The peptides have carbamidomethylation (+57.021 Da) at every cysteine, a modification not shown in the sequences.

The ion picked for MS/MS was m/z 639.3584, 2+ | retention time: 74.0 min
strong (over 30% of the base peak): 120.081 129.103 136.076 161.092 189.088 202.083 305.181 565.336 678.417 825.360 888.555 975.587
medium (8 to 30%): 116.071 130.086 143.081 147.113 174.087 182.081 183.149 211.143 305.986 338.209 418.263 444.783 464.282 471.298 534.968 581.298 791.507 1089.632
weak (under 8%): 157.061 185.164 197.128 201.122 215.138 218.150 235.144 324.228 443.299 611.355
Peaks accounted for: 147.113 y1 +K | 218.150 y2 +A | 305.181 y3 +S | 418.263 y4 +L | 565.336 y5 +F | 678.417 y6 +I | 791.507 y7 +I | 888.555 y8 +P | 444.783 y8++ | 975.587 y9 +S | 1089.632 y10 +N | 189.088 b2 +TS | 129.103 y1-H2O | 130.086 y1-NH3 | 201.122 y2-NH3 | 161.092 a2 | 174.087 int. SN-CO | 183.149 int. PI-CO | 202.083 int. SN | 211.143 int. PI | 324.228 int. PII | 471.298 int. PIIF | 120.081 imm F
Top candidate: TSNSPIIFLSAK (0.99)
PTMs: none; Calculated monoisotopic mass: 1276.7027 Da; Mass error: -0.4 ppm; Explained intensity: 73%; Cleavages seen: 10 of 11; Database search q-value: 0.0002; Source protein: Stage 0 sporulation protein A homolog (CD630_16710, Q186M7); Protein's organism: Clostridioides difficile; Observed mass: 1276.702 Da; Order not shown by the fragments: T1-S2

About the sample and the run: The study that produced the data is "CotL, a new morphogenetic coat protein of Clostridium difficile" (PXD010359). Source organism: Clostridioides difficile 630. The study characterises CotL, a spore coat protein of Clostridioides difficile needed for assembly of the spore coat and exosporium. Shotgun proteomics of purified spores was used to identify spore proteins. Only one run, from strain 630 spores, is deposited here. Recorded for this sample: strain: 630; material: spores; extract: total spore proteins, urea 8 M. The protease here was trypsin. Precursors were fragmented using HCD; instrument: Q Exactive HF.